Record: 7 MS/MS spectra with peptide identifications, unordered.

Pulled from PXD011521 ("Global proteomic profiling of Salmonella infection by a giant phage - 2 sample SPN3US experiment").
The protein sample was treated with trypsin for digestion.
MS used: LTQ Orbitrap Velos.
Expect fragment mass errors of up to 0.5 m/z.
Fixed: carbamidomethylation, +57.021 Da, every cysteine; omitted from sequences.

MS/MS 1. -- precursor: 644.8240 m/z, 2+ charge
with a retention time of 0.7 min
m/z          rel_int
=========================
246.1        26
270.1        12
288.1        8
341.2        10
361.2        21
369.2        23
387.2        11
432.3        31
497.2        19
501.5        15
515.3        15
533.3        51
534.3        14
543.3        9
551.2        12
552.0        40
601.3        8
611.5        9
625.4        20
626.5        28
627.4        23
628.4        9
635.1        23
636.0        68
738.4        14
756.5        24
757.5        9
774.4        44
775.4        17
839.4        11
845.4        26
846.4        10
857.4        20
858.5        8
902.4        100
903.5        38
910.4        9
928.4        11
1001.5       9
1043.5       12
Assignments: 246.1 is y2; 361.2 is y3; 432.3 is y4; 533.3 is y5; 774.4 is y7; 845.4 is y8; 902.4 is y9; 1001.5 is y10; 501.5 is y10^2; 552.0 is y11^2; 288.1 is b3; 387.2 is b4; 515.3 is b6; 756.5 is b8; 857.4 is b9; 928.4 is b10; 1043.5 is b11; 270.1 is b3-H2O; 369.2 is b4-H2O; 497.2 is b6-H2O; 738.4 is b8-H2O; 839.4 is b9-H2O; 910.4 is b10-H2O; 636.0 is prec-H2O^2; 534.3 is y5 isotope; 757.5 is b8 isotope; 775.4 is y7 isotope; 846.4 is y8 isotope; 858.5 is b9 isotope; 903.5 is y9 isotope
Leading candidate: GETVGAQLTADAR (confidence 0.99)
Explained intensity: 83% | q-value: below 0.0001 | Observed mass: 1287.633 Da | Order not shown by the fragments: G1-E2, Q7-L8, A12-R13

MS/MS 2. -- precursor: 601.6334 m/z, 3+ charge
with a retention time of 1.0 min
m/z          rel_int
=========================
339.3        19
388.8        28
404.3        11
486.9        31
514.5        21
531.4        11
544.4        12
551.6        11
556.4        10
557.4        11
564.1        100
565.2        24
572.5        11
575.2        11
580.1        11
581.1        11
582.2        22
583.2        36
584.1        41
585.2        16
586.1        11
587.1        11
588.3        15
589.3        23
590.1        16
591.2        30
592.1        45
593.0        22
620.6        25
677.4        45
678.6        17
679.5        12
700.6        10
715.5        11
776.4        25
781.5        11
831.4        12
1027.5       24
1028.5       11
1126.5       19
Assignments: 404.3 is y3; 677.4 is y5; 339.3 is y5^2; 776.4 is y6; 388.8 is y6^2; 486.9 is y8^2; 551.6 is y9^2; 831.4 is b8; 1027.5 is b10; 514.5 is b10^2; 1126.5 is b11; 620.6 is b12^2; 700.6 is b13^2; 564.1 is b11^2 or y4; 678.6 is y5 isotope; 1028.5 is b10 isotope
Leading candidate: LASLSTEEPVVICNDR (confidence 0.90)
Explained intensity: 49% | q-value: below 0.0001 | Observed mass: 1801.878 Da | Order not shown by the fragments: L1-E7, P9-V10, N14-R16

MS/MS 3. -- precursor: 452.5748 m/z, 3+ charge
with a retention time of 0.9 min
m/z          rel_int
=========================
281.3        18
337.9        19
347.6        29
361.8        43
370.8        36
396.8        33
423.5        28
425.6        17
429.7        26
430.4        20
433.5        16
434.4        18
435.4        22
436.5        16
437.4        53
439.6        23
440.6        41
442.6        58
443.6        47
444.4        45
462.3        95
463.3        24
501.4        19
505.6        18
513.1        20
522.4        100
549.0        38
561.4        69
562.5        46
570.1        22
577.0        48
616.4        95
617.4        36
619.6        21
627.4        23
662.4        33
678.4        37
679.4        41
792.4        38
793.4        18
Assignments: 501.4 is y5; 616.4 is y6; 627.4 is b6; 370.8 is b7^2; 570.1 is b11^2; 361.8 is b7-H2O^2; 617.4 is y6 isotope
Leading candidate: NAQPDTLDAVLAK (confidence 0.90)
Explained intensity: 19% | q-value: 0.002 | Observed mass: 1354.703 Da | Order not shown by the fragments: N1-T6, A9-L11, A12-K13

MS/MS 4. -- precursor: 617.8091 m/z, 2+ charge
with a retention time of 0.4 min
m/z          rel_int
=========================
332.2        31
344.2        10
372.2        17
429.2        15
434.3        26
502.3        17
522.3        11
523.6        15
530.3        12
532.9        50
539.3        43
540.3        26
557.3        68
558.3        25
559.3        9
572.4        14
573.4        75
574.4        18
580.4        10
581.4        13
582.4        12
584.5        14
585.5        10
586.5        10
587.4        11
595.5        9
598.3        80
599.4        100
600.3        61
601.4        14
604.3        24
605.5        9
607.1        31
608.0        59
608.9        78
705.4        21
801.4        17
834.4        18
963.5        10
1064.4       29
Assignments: 434.3 is y4; 604.3 is y6; 705.4 is y7; 834.4 is y8; 963.5 is y9; 1064.4 is y10; 532.9 is y10^2; 801.4 is b8; 502.3 is a5; 530.3 is b5 or y5-NH3; 608.9 is prec-H2O^2; 605.5 is y6 isotope
Leading candidate: AVTEETGISAEK (confidence 0.99)
Explained intensity: 28% | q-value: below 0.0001 | Observed mass: 1233.604 Da | Order not shown by the fragments: A1-V2, G7-I8, S9-K12

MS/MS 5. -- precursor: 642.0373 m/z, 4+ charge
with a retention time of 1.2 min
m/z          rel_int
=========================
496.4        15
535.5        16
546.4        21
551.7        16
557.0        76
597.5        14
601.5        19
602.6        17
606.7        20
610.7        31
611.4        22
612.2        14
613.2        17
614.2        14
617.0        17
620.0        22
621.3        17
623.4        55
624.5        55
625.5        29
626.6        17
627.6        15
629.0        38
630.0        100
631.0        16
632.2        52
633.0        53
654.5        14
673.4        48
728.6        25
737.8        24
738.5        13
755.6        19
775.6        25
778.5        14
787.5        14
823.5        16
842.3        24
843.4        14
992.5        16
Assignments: 842.3 is y7; 630.0 is y11^2; 673.4 is y12^2; 737.8 is y13^2; 787.5 is y14^2; 992.5 is b9; 610.7 is b11^2; 654.5 is b12^2; 843.4 is y7 isotope
Leading candidate: AAVQQYMAEVESGVYPGEEHSFH (confidence 0.90)
Explained intensity: 27% | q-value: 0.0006 | Observed mass: 2564.120 Da | Order not shown by the fragments: A1-E9, G13-P16, G17-H23

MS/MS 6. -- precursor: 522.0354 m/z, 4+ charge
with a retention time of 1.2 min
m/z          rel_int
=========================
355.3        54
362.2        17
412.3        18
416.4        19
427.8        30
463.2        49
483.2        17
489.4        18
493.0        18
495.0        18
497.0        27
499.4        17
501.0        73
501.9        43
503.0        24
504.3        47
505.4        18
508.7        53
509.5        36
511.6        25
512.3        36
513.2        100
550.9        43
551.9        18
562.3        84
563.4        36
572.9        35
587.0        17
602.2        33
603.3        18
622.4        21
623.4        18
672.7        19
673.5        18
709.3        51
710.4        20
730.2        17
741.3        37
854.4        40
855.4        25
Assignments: 602.2 is y5; 416.4 is y7^2; 572.9 is y10^2; 412.3 is b4; 741.3 is b7; 730.2 is y13^2 or y6
Leading candidate: AQVINTNSLSLLTQNNLNK (confidence 0.85); else AQVINTNSLSLITQNNINK (confidence 0.05)
Explained intensity: 12% | Observed mass: 2084.112 Da | Order not shown by the fragments: A1-I4, N5-N7, S8-L9, S10-L12, T13-Q14, N15-K19

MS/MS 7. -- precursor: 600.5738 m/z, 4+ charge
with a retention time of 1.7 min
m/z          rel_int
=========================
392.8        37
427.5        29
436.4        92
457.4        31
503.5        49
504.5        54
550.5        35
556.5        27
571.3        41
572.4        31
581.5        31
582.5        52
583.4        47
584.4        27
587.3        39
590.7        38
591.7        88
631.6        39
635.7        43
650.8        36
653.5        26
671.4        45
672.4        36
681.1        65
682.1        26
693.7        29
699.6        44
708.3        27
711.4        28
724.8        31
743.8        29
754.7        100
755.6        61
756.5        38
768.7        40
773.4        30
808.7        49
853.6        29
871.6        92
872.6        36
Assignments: 503.5 is y5; 871.6 is y9; 650.8 is y13^2; 743.8 is y15^2; 808.7 is y16^2; 671.4 is b6; 708.3 is b13^2; 853.6 is y9-H2O; 653.5 is b6-H2O; 872.6 is y9 isotope
Leading candidate: VWQASVIEDATQSLPGTILAATK (confidence 0.90)
Explained intensity: 24% | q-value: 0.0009 | Observed mass: 2398.266 Da | Order not shown by the fragments: V1-V6, D9-A10, T11-S13, P15-I18, L19-K23